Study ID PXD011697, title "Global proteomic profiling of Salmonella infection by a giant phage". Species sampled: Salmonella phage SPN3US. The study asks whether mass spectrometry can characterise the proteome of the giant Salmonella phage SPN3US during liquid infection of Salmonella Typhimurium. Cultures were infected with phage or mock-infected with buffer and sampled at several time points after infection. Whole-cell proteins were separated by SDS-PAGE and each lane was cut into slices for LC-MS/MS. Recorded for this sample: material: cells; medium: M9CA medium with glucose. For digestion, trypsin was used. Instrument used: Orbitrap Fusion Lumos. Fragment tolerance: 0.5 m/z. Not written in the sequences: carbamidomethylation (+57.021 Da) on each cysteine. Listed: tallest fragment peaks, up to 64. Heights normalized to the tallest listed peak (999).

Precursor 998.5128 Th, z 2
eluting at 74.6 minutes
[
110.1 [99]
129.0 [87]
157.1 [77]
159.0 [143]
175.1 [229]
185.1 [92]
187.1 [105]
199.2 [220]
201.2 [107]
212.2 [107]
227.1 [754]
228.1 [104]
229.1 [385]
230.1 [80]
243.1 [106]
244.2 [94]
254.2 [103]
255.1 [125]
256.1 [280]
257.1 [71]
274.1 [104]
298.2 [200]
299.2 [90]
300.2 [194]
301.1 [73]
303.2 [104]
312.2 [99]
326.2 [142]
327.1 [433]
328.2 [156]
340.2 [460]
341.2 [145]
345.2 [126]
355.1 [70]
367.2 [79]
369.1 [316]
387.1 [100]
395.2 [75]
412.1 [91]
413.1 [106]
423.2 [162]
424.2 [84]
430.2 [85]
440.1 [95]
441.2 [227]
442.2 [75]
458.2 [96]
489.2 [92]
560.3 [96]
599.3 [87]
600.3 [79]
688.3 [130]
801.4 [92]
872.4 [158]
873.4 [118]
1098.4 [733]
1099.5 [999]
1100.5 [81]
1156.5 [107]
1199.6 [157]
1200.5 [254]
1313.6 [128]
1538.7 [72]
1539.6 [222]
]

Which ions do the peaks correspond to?
175.1: y1 +R, 303.2: y2 +Q, 489.2: y3 +W, 560.3: y4 +A, 688.3: y5 +Q, 801.4: y6 +L, 872.4: y7 +A, 1098.4: y9 +PE, 1199.6: y10 +T, 1538.7: y13 +PEL, 229.1: b2 +ID, 300.2: b3 +A, 387.1: b4 +S, 458.2: b5 +A, 157.1: y1-H2O, 369.1: b4-H2O, 440.1: b5-H2O, 441.2: b5-NH3, 201.2: a2, 430.2: a5, 159.0: Imm-W, 442.2: b5-NH3 13C

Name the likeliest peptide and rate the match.
  IDASAPELTPEALQAWQR (confidence 0.99)

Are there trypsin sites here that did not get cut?
Count: 0.

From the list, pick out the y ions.
y1, y2, y3, y4, y5, y6, y7, y9, y10 and y13.

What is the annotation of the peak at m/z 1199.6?
The identity of the m/z 1199.6 peak is y10: the last 10 residues (TPEALQAWQR), charge 1+.